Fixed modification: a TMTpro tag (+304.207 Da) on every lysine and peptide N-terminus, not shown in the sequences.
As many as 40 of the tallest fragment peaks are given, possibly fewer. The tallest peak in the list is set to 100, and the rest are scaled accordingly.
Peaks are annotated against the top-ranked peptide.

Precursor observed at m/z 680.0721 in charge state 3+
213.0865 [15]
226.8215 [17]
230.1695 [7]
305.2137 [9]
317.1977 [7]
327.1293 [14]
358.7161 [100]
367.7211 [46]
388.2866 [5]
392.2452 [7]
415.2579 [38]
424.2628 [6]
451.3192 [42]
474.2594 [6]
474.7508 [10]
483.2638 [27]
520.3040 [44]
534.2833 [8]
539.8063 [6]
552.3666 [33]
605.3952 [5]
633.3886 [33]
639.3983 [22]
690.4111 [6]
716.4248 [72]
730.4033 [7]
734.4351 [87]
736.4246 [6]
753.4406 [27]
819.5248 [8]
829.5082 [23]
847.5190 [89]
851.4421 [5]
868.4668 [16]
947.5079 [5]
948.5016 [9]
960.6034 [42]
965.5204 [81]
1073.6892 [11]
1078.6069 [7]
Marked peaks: 451.3192 [y(1)]; 552.3666 [y(2)]; 639.3983 [y(3)]; 753.4406 [y(4)]; 868.4668 [y(5)]; 965.5204 [y(6)]; 483.2638 [y(6)^2+]; 1078.6069 [y(7)]; 539.8063 [y(7)^2+]; 392.2452 [b(1)]; 520.3040 [b(2)]; 633.3886 [b(3)]; 734.4351 [b(4)]; 847.5190 [b(5)]; 960.6034 [b(6)]; 1073.6892 [b(7)]; 851.4421 [y(5)-NH3]; 947.5079 [y(6)-H2O]; 948.5016 [y(6)-NH3]; 474.2594 [y(6)-H2O^2+]; 474.7508 [y(6)-NH3^2+]; 716.4248 [b(4)-H2O]; 829.5082 [b(5)-H2O]; 605.3952 [a(3)]; 819.5248 [a(5)]; 213.0865 [int PD]; 327.1293 [int PDN]; 305.2137 [whole tag]
Top candidate: SQITIILPDNSTK
How sure: high
Mods: only the fixed ones; Chemical formula: C78[13C]14H158N18[15N]4O28; Calculated mass: 2037.1967 Da; Explained intensity: 75%; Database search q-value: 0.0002; Protein's organism: Bdellovibrio bacteriovorus; Stretches of unproven order: none

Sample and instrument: The sample was sourced from Bdellovibrio bacteriovorus HD100. Sample details: strain: HD100 and K-12 MG1655; material: cell pellet; genotype: wild type; medium: Ca/HEPES buffer. Proteolytic enzyme: trypsin. Instrument used: Orbitrap Fusion Lumos.